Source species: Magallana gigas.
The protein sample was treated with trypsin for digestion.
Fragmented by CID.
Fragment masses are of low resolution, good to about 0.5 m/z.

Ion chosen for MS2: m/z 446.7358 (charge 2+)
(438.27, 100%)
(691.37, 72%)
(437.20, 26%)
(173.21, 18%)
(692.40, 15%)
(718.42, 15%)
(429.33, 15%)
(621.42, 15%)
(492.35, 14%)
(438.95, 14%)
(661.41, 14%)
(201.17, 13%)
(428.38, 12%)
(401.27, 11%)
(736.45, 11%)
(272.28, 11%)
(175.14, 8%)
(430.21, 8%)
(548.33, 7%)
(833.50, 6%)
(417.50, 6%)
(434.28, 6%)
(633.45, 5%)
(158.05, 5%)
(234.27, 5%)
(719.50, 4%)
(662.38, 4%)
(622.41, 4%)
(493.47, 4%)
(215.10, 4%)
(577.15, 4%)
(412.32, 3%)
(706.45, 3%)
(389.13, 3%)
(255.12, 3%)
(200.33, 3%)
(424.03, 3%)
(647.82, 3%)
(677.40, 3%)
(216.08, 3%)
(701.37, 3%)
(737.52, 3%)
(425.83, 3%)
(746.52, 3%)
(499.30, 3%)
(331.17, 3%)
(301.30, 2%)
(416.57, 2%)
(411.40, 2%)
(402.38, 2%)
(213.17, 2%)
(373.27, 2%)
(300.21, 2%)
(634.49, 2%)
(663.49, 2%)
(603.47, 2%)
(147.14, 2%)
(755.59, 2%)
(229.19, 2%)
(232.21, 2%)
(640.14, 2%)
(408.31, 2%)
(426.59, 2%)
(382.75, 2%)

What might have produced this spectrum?
RDEFLGR
Assignment confidence: 98%
Other possibilities: none in contention

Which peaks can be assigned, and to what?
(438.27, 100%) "none"
(691.37, 72%) "none"
(437.20, 26%) "none"
(173.21, 18%) "none"
(692.40, 15%) "none"
(718.42, 15%) "b6"
(429.33, 15%) "none"
(621.42, 15%) "y5"
(492.35, 14%) "y4"
(438.95, 14%) "none"
(661.41, 14%) "b5"
(201.17, 13%) "none"
(428.38, 12%) "none"
(401.27, 11%) "b3"
(736.45, 11%) "y6"
(272.28, 11%) "b2"
(175.14, 8%) "y1"
(430.21, 8%) "none"
(548.33, 7%) "b4"
(833.50, 6%) "none"
(417.50, 6%) "none"
(434.28, 6%) "none"
(633.45, 5%) "a5"
(158.05, 5%) "none"
(234.27, 5%) "none"
(719.50, 4%) "none"
(662.38, 4%) "b5 isotope"
(622.41, 4%) "y5 isotope"
(493.47, 4%) "y4 isotope"
(215.10, 4%) "none"
(577.15, 4%) "none"
(412.32, 3%) "none"
(706.45, 3%) "none"
(389.13, 3%) "none"
(255.12, 3%) "b2-NH3"
(200.33, 3%) "none"
(424.03, 3%) "none"
(647.82, 3%) "none"
(677.40, 3%) "none"
(216.08, 3%) "none"
(701.37, 3%) "b6-NH3"
(737.52, 3%) "y6 isotope"
(425.83, 3%) "none"
(746.52, 3%) "none"
(499.30, 3%) "none"
(331.17, 3%) "none"
(301.30, 2%) "none"
(416.57, 2%) "none"
(411.40, 2%) "none"
(402.38, 2%) "b3 isotope"
(213.17, 2%) "none"
(373.27, 2%) "a3"
(300.21, 2%) "none"
(634.49, 2%) "none"
(663.49, 2%) "none"
(603.47, 2%) "y5-H2O"
(147.14, 2%) "none"
(755.59, 2%) "none"
(229.19, 2%) "none"
(232.21, 2%) "y2"
(640.14, 2%) "none"
(408.31, 2%) "none"
(426.59, 2%) "none"
(382.75, 2%) "none"